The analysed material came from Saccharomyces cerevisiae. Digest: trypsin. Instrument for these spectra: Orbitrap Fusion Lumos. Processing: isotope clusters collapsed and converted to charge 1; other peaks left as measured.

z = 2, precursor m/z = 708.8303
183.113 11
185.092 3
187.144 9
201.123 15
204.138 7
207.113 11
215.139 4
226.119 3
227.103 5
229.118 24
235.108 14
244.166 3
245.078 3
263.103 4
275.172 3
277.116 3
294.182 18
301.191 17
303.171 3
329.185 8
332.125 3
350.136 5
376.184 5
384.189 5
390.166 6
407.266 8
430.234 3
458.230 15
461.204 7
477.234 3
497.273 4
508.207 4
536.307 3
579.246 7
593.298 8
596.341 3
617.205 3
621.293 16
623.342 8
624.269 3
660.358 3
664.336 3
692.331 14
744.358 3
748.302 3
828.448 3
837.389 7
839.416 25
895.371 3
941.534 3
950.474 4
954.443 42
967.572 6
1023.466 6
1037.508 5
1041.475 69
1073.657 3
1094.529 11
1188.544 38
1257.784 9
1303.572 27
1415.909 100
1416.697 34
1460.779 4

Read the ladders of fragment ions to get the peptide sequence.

The precursor at m/z 708.8303, charge 2+, has a neutral mass of 1415.646 Da.

y series | from C-terminus | start H2O + H+ (19.018):
y2 294.182: +275.164 = maybe F + K; order not shown
y3 407.266: +113.084 = L/I
y4 536.307: +129.041 = E
y5 623.342: +87.035 = S
y7 839.416: +216.074 = maybe C + L/I, or D + T, or E + S; order not shown
y8 954.443: +115.027 = D
y9 1041.475: +87.032 = S
y10 1188.544: +147.069 = F
y11 1303.572: +115.028 = D
Step from the final y ion to the whole peptide (MH+): 113.08 = L/I

The b-ion series, read from the N-terminus, with a start of 1.007 (one proton):
b2 229.118: +228.111 = maybe D + L/I, or E + V, or M + P; order not shown
b3 376.184: +147.066 = F

That gives LDFSD{216.074}SEL{275.164}; these steps do not settle the rest. L is written for L/I.

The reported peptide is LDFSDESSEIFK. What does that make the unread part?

ES accounts for the 216.074 gap (calc. 216.075).
FK accounts for the 275.164 gap (calc. 275.163).
Whole peptide: calculated 1415.646 Da, measured 1415.646.

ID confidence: 99%
What each peak is: 1041.475 [y9]; 954.443 [y8]; 1188.544 [y10]; 1303.572 [y11]; 839.416 [y7]; 229.118 [b2]; 294.182 [y2]; 201.123 [a2]; 235.108 [internal-FS]; 207.113 [internal-FS-CO]; 407.266 [y3]; 623.342 [y5]; 1023.466 [y9-H2O]; 376.184 [b3]; 350.136 [internal-DFS]; 263.103 [internal-DF]; 332.125 [internal-DFS-H2O]; 536.307 [y4]; 477.234 [internal-SEIF]; 245.078 [internal-DE]